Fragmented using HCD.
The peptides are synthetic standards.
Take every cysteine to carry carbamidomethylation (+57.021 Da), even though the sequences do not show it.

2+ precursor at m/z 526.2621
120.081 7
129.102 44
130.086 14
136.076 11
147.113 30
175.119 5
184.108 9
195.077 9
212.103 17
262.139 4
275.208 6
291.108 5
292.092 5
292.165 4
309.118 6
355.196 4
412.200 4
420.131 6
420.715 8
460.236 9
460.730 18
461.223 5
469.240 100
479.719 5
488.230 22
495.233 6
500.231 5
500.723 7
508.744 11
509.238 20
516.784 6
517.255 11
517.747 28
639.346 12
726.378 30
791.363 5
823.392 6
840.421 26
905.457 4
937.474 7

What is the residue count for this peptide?
A total of 9 residues.

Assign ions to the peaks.
147.11 y1 +K
275.21 y2 +K
639.35 y5 +SNY
726.38 y6 +S
840.42 y7 +N
420.72 y7^2+
937.47 y8 +P
469.24 y8^2+
212.10 b2 +NP
129.10 y1-H2O
130.09 y1-NH3
823.39 y7-NH3
412.20 y7-NH3^2+
460.24 y8-H2O^2+
460.73 y8-NH3^2+
195.08 b2-NH3
309.12 b3-NH3
184.11 a2
517.26 prec-H2O^2+
517.75 prec-NH3^2+
292.17 internal-YK
136.08 Imm-Y

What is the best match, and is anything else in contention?
NPNSSNYKK (very high, 99%)

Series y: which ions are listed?
y1, y2, y5, y6, y7 and y8.

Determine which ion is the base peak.
The peak at m/z 469.240 is y8^2+: the last 8 residues (PNSSNYKK), charge 2+.

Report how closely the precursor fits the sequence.
A theoretical m/z of 526.2620 puts the error at +0.2 ppm.

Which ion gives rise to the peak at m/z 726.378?
m/z 726.378 is assigned as y6, that is, the last 6 residues (SSNYKK), charge 1+.